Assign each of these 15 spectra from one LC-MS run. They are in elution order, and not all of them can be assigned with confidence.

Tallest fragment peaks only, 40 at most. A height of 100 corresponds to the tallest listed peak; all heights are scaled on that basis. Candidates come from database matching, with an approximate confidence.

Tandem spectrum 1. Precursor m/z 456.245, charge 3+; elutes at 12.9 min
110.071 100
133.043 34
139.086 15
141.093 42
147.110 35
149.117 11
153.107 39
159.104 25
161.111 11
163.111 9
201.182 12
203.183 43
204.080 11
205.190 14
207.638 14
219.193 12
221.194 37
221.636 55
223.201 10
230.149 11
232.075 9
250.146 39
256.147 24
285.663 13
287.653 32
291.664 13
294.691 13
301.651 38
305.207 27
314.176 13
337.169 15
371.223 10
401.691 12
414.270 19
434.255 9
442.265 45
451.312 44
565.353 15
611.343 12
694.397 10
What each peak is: [(110.071, "H immonium"), (221.636, "b_1++"), (250.146, "b_2++"), (285.663, "b_3++"), (305.207, "cleaved tag"), (314.176, "b_4++"), (414.270, "a_1+"), (442.265, "b_1+"), (451.312, "y_1+"), (611.343, "y_2+")]
Candidate: [+304.2054]-HGAGEC[+57.0215]K[+304.2054]
P(correct): 90%
Calculated monoisotopic mass: 1365.7284 Da
Order not shown by the fragments: none

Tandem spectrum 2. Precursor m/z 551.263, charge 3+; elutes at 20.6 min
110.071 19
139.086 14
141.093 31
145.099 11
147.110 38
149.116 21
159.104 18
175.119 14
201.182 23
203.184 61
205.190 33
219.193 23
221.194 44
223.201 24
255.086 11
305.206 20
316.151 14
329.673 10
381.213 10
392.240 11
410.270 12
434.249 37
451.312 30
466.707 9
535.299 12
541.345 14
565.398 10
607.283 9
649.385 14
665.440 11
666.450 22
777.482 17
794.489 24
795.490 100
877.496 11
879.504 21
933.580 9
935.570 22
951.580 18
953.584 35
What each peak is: [(110.071, "H immonium"), (175.119, "y_1+"), (329.673, "b_3++"), (392.240, "b_1+"), (466.707, "b_5++"), (607.283, "y_5+")]
Candidate: [+304.2054]-SHEC[+57.0215]NLEMTAR
P(correct): 55%

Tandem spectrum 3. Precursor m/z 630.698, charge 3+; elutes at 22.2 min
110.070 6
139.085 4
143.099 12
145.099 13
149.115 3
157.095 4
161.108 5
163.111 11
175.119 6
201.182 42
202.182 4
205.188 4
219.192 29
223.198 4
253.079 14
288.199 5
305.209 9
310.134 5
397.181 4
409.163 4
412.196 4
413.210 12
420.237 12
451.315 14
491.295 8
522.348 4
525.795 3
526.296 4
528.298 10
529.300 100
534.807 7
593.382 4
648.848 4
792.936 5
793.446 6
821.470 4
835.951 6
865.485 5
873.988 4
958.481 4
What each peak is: [(305.209, "cleaved tag"), (420.237, "b_1+"), (451.315, "y_1+"), (491.295, "b_3++"), (522.348, "y_2+"), (525.795, "b_4-H2O++"), (526.296, "b_4-NH3++"), (534.807, "b_4++"), (593.382, "y_3+"), (648.848, "b_6++"), (821.470, "y_5+")]
Candidate: [+304.2054]-DK[+304.2054]ESPMAAK[+304.2054] as its M+1 isotope
P(correct): 99%
Calculated monoisotopic mass: 1888.0856 Da
Order not shown by the fragments: K2-E3, P5-M6

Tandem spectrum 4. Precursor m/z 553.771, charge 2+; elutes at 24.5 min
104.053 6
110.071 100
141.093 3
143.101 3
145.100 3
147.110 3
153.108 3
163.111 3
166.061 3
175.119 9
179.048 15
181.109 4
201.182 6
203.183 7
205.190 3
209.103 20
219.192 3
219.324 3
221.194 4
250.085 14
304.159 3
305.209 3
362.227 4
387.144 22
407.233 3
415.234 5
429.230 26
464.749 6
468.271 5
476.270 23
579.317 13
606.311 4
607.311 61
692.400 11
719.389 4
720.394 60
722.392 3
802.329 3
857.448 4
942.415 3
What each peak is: [(104.053, "M immonium"), (110.071, "H immonium"), (179.048, "y_1+"), (181.109, "int. HA-CO"), (209.103, "int. HA"), (250.085, "y_2+"), (305.209, "cleaved tag"), (362.227, "b_1+"), (387.144, "y_3+"), (429.230, "b_5++"), (464.749, "b_6++"), (476.270, "b_2+"), (579.317, "a_3+"), (607.311, "b_3+"), (692.400, "a_4+"), (720.394, "b_4+"), (857.448, "b_5+")]
Candidate: [+304.2054]-GNMIHAC[+57.0215]
P(correct): 98%
Calculated monoisotopic mass: 1105.5315 Da
Order not shown by the fragments: none

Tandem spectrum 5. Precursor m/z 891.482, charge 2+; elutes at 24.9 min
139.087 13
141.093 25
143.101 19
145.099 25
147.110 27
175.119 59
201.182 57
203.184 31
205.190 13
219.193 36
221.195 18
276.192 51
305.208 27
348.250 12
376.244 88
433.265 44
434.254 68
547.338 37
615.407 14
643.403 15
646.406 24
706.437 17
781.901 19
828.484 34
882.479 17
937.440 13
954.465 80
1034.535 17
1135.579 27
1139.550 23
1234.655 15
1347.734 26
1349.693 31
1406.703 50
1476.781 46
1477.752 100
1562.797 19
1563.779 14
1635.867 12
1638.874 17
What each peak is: [(175.119, "y_1+"), (348.250, "a_1+"), (376.244, "b_1+"), (433.265, "b_2+"), (643.403, "b_4+"), (828.484, "b_6+"), (882.479, "prec-H2O++"), (937.440, "y_10-NH3+"), (954.465, "y_10+"), (1139.550, "y_12+"), (1349.693, "y_14+"), (1406.703, "y_15+")]
Candidate: [+304.2054]-AGPIGQPGPTGPSGER
P(correct): 65%

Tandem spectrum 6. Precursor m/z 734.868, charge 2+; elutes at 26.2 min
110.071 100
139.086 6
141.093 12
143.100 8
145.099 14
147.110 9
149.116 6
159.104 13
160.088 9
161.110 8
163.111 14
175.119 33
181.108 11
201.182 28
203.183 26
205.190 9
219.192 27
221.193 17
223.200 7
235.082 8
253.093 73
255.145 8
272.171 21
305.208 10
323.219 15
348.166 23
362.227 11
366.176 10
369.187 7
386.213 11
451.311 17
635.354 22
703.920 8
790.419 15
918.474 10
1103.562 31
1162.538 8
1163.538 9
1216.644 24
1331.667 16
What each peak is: [(110.071, "H immonium"), (175.119, "y_1+"), (235.082, "b_2-H2O+"), (253.093, "b_2+"), (255.145, "y_2-NH3+"), (272.171, "y_2+"), (348.166, "b_3-H2O+"), (366.176, "b_3+"), (369.187, "y_3-NH3+"), (386.213, "y_3+"), (790.419, "y_7+"), (918.474, "y_8+"), (1103.562, "y_10+"), (1216.644, "y_11+"), (1331.667, "y_12+")]
Candidate: HDIGQQGTVFNPR
P(correct): 99%
Calculated monoisotopic mass: 1467.7219 Da
Order not shown by the fragments: G4-Q5, G7-F10

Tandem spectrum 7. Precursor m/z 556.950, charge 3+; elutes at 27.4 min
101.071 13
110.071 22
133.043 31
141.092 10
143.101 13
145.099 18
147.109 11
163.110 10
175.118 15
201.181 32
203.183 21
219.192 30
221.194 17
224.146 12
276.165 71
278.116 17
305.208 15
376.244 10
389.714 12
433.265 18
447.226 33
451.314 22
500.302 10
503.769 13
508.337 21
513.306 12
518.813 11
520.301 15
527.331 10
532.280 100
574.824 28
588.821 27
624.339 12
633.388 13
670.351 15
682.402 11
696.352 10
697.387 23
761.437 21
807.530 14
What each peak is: [(101.071, "Q immonium"), (110.071, "H immonium"), (133.043, "C(cam) immonium"), (278.116, "y_2+"), (305.208, "cleaved tag"), (376.244, "b_1+"), (389.714, "b_4++"), (447.226, "b_5++"), (503.769, "b_6++"), (513.306, "b_2+"), (532.280, "b_7++"), (588.821, "b_8++"), (624.339, "b_9++")]
Candidate: [+304.2054]-AHHQDLGLAGSC[+57.0215]V
P(correct): 99%
Calculated monoisotopic mass: 1667.8356 Da
Order not shown by the fragments: H3-Q4, G10-S11, C12-V13

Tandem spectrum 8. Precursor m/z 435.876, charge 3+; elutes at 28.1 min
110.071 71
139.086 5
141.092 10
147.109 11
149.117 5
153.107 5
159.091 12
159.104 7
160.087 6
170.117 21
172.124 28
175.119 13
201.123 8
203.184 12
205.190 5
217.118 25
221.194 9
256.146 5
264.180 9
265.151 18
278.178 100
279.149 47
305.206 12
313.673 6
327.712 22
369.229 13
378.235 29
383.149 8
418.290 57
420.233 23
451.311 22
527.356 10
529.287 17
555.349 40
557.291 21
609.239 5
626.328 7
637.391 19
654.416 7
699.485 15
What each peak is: [(110.071, "H immonium"), (159.091, "W immonium"), (175.119, "y_1+"), (313.673, "y_5++"), (383.149, "b_4+"), (529.287, "y_4+"), (609.239, "b_6+")]
Candidate: HMGGPEAPPAWR
P(correct): 80%

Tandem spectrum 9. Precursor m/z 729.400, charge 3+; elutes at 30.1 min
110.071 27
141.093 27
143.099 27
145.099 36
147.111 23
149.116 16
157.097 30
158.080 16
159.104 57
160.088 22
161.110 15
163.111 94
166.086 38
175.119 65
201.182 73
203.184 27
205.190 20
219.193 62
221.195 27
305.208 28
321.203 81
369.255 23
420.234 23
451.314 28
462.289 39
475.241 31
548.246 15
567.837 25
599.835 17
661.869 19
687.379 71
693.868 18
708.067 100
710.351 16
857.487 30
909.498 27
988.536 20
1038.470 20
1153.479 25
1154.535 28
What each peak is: [(175.119, "y_1+"), (369.255, "b_1++"), (420.234, "y_9-H2O++"), (462.289, "b_3++"), (599.835, "b_6++"), (687.379, "y_7+"), (693.868, "b_8++"), (708.067, "prec-CH4SO+++"), (857.487, "y_9+"), (988.536, "y_10+")]
Candidate: [+304.2054]-K[+304.2054]GEM[+15.9949]GAMGLP[+15.9949]GTAGIR
P(correct): 35%

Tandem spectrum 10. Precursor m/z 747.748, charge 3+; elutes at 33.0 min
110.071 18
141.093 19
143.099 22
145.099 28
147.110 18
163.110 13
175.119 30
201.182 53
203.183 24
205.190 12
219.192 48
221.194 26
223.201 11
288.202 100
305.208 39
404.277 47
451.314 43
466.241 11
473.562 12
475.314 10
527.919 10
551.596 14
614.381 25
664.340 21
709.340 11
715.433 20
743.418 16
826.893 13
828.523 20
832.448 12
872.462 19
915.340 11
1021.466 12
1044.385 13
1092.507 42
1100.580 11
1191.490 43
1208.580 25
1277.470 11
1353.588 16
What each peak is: [(451.314, "y_1+"), (614.381, "y_2+"), (715.433, "b_5+"), (743.418, "y_3+"), (828.523, "b_6+"), (872.462, "y_4+"), (1100.580, "y_6+")]
Candidate: K[+304.2054]GPGALGQQDLEEYK[+304.2054]
P(correct): 85%
Also possible: [+304.2054]-KGPGALGQQDLEEYK[+304.2054] (10%)
Calculated monoisotopic mass: 2240.2262 Da
Order not shown by the fragments: K1-A5, G7-Q9, D10-L11

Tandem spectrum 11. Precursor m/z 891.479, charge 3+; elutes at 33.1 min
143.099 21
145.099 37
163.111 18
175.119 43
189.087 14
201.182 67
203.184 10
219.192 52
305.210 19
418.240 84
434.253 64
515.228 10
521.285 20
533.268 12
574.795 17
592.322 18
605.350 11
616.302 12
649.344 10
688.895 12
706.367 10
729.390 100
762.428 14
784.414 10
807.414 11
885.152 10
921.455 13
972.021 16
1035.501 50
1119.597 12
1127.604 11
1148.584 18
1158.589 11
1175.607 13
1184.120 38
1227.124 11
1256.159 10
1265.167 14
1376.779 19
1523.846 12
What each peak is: [(175.119, "y_1+"), (418.240, "y_4+"), (434.253, "b_1+"), (521.285, "b_2+"), (533.268, "y_5+"), (592.322, "b_3+"), (649.344, "b_4+"), (688.895, "y_11++"), (706.367, "b_5+"), (729.390, "y_7+"), (762.428, "y_12++"), (807.414, "b_6+"), (885.152, "prec-H2O+++"), (921.455, "b_8+"), (972.021, "b_15++"), (1035.501, "b_9+"), (1119.597, "y_21++"), (1127.604, "b_18++"), (1148.584, "b_10+"), (1376.779, "y_11+"), (1523.846, "y_12+")]
Candidate: [+304.2054]-ESAGGTGGNIFGSAK[+304.2054]PVDTAAR as its M+1 isotope
P(correct): 99%
Calculated monoisotopic mass: 2670.4187 Da
Order not shown by the fragments: G12-K15, P16-V17, T19-A21

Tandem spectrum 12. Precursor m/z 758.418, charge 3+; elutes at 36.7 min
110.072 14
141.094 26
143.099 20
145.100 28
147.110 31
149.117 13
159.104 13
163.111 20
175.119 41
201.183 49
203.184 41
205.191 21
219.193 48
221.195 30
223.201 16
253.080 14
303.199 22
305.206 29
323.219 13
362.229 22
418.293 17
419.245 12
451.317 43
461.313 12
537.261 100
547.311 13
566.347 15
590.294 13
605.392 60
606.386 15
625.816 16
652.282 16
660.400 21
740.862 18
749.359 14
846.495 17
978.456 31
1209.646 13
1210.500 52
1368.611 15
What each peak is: [(303.199, "y_3++"), (451.317, "y_1+"), (547.311, "b_2+"), (605.392, "y_3+"), (660.400, "b_3+"), (846.495, "b_5+")]
Candidate: [+304.2054]-NQISVGSQSEVSFPGK[+304.2054] as its M+1 isotope
P(correct): 60%

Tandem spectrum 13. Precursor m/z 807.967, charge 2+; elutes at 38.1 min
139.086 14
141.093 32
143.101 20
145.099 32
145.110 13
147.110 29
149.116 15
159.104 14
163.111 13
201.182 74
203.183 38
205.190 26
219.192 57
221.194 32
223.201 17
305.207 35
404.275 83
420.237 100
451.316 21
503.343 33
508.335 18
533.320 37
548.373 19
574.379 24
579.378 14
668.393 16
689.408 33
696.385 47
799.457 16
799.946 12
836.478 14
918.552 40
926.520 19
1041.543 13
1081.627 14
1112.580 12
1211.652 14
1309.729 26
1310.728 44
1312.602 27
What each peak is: [(420.237, "b_1+"), (451.316, "y_1+"), (508.335, "y_2+"), (533.320, "b_2+"), (579.378, "y_3+"), (668.393, "a_3+"), (696.385, "b_3+"), (918.552, "y_6+")]
Candidate: [+304.2054]-DIYPELAGK[+304.2054] as its M+1 isotope
P(correct): 99%
Calculated monoisotopic mass: 1612.9286 Da
Order not shown by the fragments: P4-L6

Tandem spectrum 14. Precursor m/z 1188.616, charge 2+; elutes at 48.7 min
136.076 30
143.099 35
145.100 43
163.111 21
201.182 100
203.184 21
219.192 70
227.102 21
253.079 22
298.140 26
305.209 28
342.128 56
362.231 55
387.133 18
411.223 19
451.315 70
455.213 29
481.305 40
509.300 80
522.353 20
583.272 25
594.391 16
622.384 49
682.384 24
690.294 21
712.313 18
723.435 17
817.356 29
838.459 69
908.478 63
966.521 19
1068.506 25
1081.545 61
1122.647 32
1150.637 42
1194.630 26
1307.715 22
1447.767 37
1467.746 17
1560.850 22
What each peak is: [(227.102, "int. PE"), (362.231, "b_1+"), (387.133, "int. C[+57.0215]PE"), (451.315, "y_1+"), (481.305, "a_2+"), (509.300, "b_2+"), (522.353, "y_2+"), (594.391, "a_3+"), (622.384, "b_3+"), (682.384, "y_3+"), (723.435, "b_4+"), (838.459, "b_5+"), (908.478, "y_5+"), (966.521, "b_7+"), (1068.506, "y_6+"), (1081.545, "b_8+"), (1194.630, "b_9+"), (1307.715, "b_10+"), (1467.746, "b_11+")]
Candidate: [+304.2054]-GFITDGADILC[+57.0215]PEC[+57.0215]AK[+304.2054] as its M+1 isotope
P(correct): 99%
Calculated monoisotopic mass: 2374.2122 Da
Order not shown by the fragments: G6-A7, P12-E13

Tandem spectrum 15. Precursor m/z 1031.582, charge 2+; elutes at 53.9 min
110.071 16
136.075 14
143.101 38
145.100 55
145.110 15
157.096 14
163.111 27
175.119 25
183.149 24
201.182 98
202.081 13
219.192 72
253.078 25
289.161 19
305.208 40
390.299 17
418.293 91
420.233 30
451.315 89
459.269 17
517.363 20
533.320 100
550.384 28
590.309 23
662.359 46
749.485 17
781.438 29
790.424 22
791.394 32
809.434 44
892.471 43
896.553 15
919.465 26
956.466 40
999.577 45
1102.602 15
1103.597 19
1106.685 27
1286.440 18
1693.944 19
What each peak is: [(390.299, "a_1+"), (418.293, "b_1+"), (451.315, "y_1+"), (533.320, "b_2+"), (550.384, "y_2+"), (662.359, "b_3+"), (749.485, "y_4+"), (781.438, "a_4+"), (809.434, "b_4+"), (892.471, "b_5-CH4SO+"), (896.553, "y_5+"), (956.466, "b_5+"), (999.577, "prec-CH4SO++"), (1102.602, "b_7-CH4SO+"), (1103.597, "b_7-CH4SO+ iso1"), (1106.685, "y_7+")]
Candidate: [+304.2054]-LDEFM[+15.9949]PIFAQVK[+304.2054]
P(correct): 99%
Calculated monoisotopic mass: 2061.1430 Da
Order not shown by the fragments: P6-I7, A9-Q10

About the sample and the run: The sample was taken from Penaeus vannamei. Experimental condition: material: hepatopancreas; treatment: white spot syndrome virus infection; time: 12 h post infection. The protein sample was treated with trypsin for digestion. The instrument in this experiment was Q Exactive HF.